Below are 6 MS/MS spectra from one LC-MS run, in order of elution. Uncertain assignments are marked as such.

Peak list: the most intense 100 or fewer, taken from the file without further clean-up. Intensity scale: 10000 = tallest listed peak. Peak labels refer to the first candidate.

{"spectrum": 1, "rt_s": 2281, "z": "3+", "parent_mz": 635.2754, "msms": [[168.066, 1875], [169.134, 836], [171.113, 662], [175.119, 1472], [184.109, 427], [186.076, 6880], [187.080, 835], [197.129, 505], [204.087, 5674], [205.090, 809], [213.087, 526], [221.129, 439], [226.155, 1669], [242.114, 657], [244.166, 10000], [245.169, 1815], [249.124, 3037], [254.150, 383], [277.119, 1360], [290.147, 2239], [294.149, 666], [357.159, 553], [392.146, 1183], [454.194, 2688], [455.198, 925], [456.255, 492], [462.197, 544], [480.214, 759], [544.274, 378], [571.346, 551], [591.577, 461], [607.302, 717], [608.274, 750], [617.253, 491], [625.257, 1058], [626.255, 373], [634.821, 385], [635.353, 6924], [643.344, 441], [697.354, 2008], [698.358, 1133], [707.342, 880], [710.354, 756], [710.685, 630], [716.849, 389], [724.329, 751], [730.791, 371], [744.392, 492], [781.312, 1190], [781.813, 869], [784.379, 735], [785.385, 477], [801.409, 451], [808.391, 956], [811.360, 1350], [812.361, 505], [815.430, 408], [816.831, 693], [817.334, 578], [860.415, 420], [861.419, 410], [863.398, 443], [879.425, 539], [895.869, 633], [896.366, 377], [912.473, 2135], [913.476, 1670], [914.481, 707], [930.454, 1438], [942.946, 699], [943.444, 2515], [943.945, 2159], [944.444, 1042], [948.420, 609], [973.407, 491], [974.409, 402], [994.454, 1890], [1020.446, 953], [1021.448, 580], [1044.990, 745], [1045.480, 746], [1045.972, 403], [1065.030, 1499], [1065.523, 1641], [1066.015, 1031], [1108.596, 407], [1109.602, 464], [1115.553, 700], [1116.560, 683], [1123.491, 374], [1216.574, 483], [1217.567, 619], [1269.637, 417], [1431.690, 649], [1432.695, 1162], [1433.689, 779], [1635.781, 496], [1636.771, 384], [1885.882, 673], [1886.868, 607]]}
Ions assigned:
- a3, 244.17
- y2, 290.15
- a3 M+1, 245.17
- y1, 175.12
- y7, 811.36
- y14^2+, 781.31
- y5, 625.26
- y14^2+ M+1, 781.81
- y6, 724.33
- y15^2+, 816.83
- b2, 171.11
- y17^2+, 895.87
- y8, 948.42
- y15^2+ M+1, 817.33
- y4, 462.20
- y7 M+1, 812.36
- b3-H2O, 254.15
- y17^2+ M+1, 896.37
- y5 M+1, 626.26
- y13^2+, 730.79
Best candidate: LGTATD(-h2o)GENDHSVYGDDR (35%); or LGTATDGEND(-h2o)HSVYGDDR (35%); or LGTATDGE(-h2o)NDHSVYGDDR (15%)
Protein match: 30K protein 8 (100146102, H9J4M4)

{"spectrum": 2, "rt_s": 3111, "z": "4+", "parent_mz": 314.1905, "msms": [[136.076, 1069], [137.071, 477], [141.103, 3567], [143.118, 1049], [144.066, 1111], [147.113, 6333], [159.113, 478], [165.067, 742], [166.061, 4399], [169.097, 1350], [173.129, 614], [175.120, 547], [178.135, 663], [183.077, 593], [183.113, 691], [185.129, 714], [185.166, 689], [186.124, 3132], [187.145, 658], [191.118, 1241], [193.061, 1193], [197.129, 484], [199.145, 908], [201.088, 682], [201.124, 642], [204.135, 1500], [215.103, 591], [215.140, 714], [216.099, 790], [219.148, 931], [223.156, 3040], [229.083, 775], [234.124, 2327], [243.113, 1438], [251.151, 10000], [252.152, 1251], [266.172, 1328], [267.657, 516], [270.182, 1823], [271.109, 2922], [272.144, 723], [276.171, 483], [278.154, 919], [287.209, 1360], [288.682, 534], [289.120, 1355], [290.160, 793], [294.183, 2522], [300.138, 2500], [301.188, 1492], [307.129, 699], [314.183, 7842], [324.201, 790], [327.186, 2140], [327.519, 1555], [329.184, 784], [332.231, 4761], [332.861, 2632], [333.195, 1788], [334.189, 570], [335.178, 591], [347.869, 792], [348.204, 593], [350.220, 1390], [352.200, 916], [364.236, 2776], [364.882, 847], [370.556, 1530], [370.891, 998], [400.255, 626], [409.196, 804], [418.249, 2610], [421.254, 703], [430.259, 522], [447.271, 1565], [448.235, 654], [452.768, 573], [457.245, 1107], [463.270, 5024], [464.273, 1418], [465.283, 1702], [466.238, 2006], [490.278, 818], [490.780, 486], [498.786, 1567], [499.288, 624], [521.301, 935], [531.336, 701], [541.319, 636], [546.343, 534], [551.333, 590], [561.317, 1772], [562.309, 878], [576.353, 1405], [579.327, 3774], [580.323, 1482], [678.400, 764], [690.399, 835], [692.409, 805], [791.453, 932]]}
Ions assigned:
- y1, 147.11
- y3, 463.27
- y2, 332.23
- y3 M+1, 464.27
- y4, 576.35
- b3, 350.22
- y8^2+, 521.30
- y6, 791.45
- y5, 690.40
- y8^3+, 347.87
- b6, 678.40
- a2, 185.17
- y8^3+ M+1, 348.20
- y7^2+, 452.77
- y4^2+, 288.68
- b5-H2O, 546.34
Best candidate: VIHLTNLMK(cam)K (40%); or VIHLTNLMKK(cam) (35%)

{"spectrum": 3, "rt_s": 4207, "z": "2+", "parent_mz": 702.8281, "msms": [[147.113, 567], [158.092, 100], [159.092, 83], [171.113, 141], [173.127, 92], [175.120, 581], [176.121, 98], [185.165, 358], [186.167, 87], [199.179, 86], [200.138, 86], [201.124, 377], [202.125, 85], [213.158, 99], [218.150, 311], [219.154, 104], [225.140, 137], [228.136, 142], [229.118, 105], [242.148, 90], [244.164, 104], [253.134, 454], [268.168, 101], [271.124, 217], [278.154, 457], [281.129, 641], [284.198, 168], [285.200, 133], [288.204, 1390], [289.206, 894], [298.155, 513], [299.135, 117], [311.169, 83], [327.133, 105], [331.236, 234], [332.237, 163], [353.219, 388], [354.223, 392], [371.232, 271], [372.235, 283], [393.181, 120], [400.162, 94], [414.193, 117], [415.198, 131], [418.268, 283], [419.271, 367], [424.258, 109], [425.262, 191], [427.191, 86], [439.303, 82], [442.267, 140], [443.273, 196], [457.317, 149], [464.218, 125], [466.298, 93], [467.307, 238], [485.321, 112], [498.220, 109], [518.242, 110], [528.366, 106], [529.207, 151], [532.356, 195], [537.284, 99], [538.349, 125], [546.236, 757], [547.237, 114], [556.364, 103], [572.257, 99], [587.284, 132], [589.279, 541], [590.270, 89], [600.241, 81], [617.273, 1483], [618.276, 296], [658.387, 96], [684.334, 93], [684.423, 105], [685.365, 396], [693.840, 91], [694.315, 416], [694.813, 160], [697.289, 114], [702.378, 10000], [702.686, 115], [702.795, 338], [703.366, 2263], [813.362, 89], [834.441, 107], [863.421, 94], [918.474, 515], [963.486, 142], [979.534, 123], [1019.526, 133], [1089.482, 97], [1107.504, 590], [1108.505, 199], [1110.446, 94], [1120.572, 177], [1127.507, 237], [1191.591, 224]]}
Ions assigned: nothing assigned
Best candidate: no peptide assigned

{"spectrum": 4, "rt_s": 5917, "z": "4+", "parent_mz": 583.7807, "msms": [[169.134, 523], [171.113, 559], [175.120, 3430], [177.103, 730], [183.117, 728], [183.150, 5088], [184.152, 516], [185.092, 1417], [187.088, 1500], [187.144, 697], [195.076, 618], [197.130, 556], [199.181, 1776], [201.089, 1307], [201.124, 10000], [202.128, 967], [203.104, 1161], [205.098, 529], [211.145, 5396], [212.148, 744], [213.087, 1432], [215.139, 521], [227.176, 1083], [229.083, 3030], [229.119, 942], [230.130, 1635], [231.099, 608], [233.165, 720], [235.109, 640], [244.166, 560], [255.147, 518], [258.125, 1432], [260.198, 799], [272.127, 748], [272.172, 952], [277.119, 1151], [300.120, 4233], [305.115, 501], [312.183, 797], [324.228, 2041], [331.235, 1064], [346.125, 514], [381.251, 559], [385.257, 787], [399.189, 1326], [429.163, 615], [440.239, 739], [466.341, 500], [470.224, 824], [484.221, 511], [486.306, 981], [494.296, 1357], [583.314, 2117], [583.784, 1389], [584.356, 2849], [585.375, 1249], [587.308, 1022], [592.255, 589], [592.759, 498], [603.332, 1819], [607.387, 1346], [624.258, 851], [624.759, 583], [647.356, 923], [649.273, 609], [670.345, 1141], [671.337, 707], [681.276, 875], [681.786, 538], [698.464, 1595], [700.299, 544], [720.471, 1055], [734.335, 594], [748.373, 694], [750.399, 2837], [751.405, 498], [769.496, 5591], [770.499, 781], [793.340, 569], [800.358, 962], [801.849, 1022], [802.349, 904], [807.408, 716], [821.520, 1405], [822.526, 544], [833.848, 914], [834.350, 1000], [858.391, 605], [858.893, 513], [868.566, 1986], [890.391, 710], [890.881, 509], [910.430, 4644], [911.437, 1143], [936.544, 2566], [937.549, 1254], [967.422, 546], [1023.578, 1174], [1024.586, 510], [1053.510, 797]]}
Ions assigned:
- a2, 201.12
- y1, 175.12
- y5-CH4SO, 670.35
- y4, 587.31
- y13-CH4SO^2+, 801.85
- y13^2+ M+1, 834.35
- a2 M+1, 202.13
- b2, 229.12
- y13^2+, 833.85
- y13-CH4SO^2+ M+1, 802.35
- y10^2+, 681.28
- y9^2+, 624.26
- y2, 312.18
- y3, 440.24
- y6-CH4SO, 807.41
- y14^2+, 890.39
- y14-CH4SO^2+, 858.39
- y5, 734.34
- y9-CH4SO^2+, 592.26
- y9^2+ M+1, 624.76
- y14-CH4SO^2+ M+1, 858.89
- y9-CH4SO^2+ M+1, 592.76
Best candidate: DIPLIIGFTNSEC(cam)HM(ox)FQHR with an M+1 precursor (98%)
Formula: C102H155N29O30S2
Theoretical neutral mass: 2330.0936 Da
Backbone bonds with an ion: 10 of 18
Protein match: Carboxylic ester hydrolase (JHE, Q8WSJ5)
Residues whose order the peaks leave open: D1-I2, P3-I5, G7-T9, S11-H14

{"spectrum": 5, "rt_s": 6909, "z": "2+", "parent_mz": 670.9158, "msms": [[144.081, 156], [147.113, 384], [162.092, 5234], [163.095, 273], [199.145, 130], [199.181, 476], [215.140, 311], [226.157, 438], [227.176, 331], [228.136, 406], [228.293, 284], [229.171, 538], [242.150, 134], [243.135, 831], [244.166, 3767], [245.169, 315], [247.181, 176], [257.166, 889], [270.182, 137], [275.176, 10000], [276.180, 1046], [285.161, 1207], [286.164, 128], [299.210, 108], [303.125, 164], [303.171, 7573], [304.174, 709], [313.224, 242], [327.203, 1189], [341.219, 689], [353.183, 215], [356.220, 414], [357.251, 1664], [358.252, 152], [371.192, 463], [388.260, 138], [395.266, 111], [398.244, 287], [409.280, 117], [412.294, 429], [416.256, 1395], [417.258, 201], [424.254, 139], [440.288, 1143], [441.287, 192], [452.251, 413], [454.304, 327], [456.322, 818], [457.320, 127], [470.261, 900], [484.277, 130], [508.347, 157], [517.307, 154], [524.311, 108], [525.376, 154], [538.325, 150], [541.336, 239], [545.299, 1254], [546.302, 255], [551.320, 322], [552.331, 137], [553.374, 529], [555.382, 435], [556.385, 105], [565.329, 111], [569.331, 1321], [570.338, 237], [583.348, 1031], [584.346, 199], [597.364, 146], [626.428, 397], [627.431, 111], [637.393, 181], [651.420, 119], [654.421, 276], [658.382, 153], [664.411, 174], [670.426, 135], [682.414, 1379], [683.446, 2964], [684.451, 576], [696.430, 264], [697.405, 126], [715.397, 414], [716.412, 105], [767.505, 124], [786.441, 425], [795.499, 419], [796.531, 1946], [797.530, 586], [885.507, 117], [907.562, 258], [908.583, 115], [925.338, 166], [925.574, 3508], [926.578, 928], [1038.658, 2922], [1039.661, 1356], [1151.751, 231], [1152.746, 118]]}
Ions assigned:
- a2, 275.18
- b2, 303.17
- a1, 162.09
- y2, 244.17
- y9, 925.57
- y7, 683.45
- y10, 1038.66
- y8, 796.53
- y3, 357.25
- b3, 416.26
- y10 M+1, 1039.66
- b4, 545.30
- b2-H2O, 285.16
- int. GAVV, 327.20
- a2 M+1, 276.18
- y9 M+1, 926.58
- int. IE, 243.14
- y4, 456.32
- b2 M+1, 304.17
- int. LGAV, 341.22
- y8 M+1, 797.53
- y7 M+1, 684.45
- int. LI-CO, 199.18
- int. ELGA, 371.19
- y2-H2O, 226.16
- b7, 786.44
- int. LIE, 356.22
- b6, 715.40
- int. GAV, 228.14
- y6, 626.43
- y1, 147.11
- int. LI, 227.18
- y2 M+1, 245.17
- int. IE-CO, 215.14
- b3-H2O, 398.24
- a1 M+1, 163.10
- y9-H2O, 907.56
- b4 M+1, 546.30
- y11, 1151.75
- b3 M+1, 417.26
- a4, 517.31
- b5, 658.38
- y3 M+1, 358.25
- a3, 388.26
- int. AVV, 270.18
- int. LGA, 242.15
- int. VV, 199.15
- b2-H2O M+1, 286.16
- y11 M+1, 1152.75
- b8, 885.51
- int. VVLP, 409.28
- y6 M+1, 627.43
Best candidate: (ac)-FLIELGAVVLPK (85%)
Formula: C66H109N13O16
Theoretical neutral mass: 1339.8115 Da
Backbone bonds with an ion: 11 of 11
Residues whose order the peaks leave open: none

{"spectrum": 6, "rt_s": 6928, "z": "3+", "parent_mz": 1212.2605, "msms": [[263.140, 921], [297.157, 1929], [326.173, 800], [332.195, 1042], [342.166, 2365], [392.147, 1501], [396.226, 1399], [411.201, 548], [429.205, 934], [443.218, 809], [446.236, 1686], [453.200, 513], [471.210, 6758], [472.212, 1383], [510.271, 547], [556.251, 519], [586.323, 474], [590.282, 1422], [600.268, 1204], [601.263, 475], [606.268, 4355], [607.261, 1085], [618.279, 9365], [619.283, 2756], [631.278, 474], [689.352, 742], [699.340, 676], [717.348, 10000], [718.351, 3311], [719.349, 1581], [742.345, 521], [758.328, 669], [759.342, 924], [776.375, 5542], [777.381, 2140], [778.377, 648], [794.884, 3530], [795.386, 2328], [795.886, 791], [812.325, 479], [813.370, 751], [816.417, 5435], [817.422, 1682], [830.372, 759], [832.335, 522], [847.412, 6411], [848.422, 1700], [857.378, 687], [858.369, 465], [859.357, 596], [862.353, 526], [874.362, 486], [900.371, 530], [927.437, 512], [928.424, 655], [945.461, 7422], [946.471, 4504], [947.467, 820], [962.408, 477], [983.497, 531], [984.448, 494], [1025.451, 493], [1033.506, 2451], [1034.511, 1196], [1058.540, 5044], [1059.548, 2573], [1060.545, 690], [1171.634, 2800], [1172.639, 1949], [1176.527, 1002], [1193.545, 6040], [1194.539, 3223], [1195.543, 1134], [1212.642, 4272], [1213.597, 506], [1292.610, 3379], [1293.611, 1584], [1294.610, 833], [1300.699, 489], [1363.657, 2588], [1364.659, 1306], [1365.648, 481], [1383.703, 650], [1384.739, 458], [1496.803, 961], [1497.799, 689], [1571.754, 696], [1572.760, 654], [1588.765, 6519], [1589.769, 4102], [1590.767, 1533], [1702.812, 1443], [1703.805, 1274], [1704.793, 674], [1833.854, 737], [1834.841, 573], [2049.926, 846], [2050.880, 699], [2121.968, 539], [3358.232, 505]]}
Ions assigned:
- b6, 717.35
- b5, 618.28
- b8, 945.46
- b4, 471.21
- y15, 1588.77
- y8, 847.41
- y11, 1193.55
- y7, 776.38
- b7, 816.42
- b9, 1058.54
- b8 M+1, 946.47
- y5, 606.27
- y15 M+1, 1589.77
- y15^2+, 794.88
- y12, 1292.61
- b6 M+1, 718.35
- y11 M+1, 1194.54
- b10, 1171.63
- b5 M+1, 619.28
- y13, 1363.66
- b9 M+1, 1059.55
- y10, 1033.51
- b3, 342.17
- y15^2+ M+1, 795.39
- y7 M+1, 777.38
- b10 M+1, 1172.64
- int. PQA, 297.16
- y8 M+1, 848.42
- y4, 446.24
- b7 M+1, 817.42
- y12 M+1, 1293.61
- b6 M+2, 719.35
- y15 M+2, 1590.77
- int. DEF, 392.15
- y16, 1702.81
- a5, 590.28
- int. PQAV, 396.23
- b4 M+1, 472.21
- y13 M+1, 1364.66
- y16 M+1, 1703.81
- b5-H2O, 600.27
- y10 M+1, 1034.51
- y11 M+2, 1195.54
- y3, 332.20
- y11-NH3, 1176.53
- b13-H2O, 1496.80
- y4-NH3, 429.21
- y7-NH3, 759.34
- y19, 2049.93
- y12 M+2, 1294.61
- b8 M+2, 947.47
- a4, 443.22
- y15^2+ M+2, 795.89
- a6, 689.35
- y17, 1833.85
- y15-NH3, 1571.75
- b9 M+2, 1060.55
- b13-H2O M+1, 1497.80
- b6-H2O, 699.34
- y15-NH3 M+1, 1572.76
- b12-H2O, 1383.70
- y7 M+2, 778.38
- int. NPQA, 411.20
- b4-H2O, 453.20
- b8-H2O, 927.44
Best candidate: (ac)-LADEFVVELIETLASEMNPQAVC(cam)SVAGLC(cam)NNAK (85%)
Formula: C155H252N40O54S3
Theoretical neutral mass: 3633.7365 Da
Backbone bonds with an ion: 21 of 32
Residues whose order the peaks leave open: L1-D3, E11-A14, S15-E16, P19-Q20, S24-V25, G27-L28, N31-K33

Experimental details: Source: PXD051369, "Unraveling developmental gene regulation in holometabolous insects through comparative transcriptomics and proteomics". The sample derives from Bombyx mori. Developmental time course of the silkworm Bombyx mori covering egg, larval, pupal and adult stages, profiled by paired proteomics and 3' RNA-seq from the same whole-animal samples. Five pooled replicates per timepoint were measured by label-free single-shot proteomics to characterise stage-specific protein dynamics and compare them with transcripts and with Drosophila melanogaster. The sample: material: whole animal; time: pupa, day 3 post-pupation; stage: pupa. Digestion of the proteins employed trypsin. Instrument = Orbitrap Exploris 480; fragmentation = HCD.